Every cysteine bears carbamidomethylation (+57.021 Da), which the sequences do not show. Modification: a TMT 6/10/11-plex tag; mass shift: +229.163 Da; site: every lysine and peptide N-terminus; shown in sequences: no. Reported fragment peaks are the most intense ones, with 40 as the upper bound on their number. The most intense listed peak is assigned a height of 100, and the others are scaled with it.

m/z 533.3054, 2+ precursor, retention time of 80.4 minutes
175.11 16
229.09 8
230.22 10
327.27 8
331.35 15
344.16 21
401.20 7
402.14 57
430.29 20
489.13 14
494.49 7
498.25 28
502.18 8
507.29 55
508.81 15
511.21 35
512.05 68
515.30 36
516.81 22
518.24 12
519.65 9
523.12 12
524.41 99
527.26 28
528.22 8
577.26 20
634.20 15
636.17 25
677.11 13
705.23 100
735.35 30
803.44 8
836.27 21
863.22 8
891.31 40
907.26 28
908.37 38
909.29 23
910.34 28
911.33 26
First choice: TVFGAWR (99%)
PTMs: only the fixed ones
Intensity explained: 44%
Bond coverage: 6 of 6
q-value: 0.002
Protein's organism: Mus musculus
Measured neutral mass: 1064.596 Da
Residues whose order the peaks leave open: none
What each peak is: 175.11 [y1+], 489.13 [y4+], 636.17 [y5+], 735.35 [y6+], 331.35 [b1+], 430.29 [b2+], 577.26 [b3+], 634.20 [b4+], 705.23 [b5+], 891.31 [b6+], 402.14 [a2+], 863.22 [a6+], 524.41 [precursor-H2O++]

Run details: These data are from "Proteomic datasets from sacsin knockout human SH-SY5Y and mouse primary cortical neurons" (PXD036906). The sample under study is from Mus musculus. Proteins were proteolysed with trypsin. Ions fragmented via CID. Fragment m/z values are accurate only to about 0.5.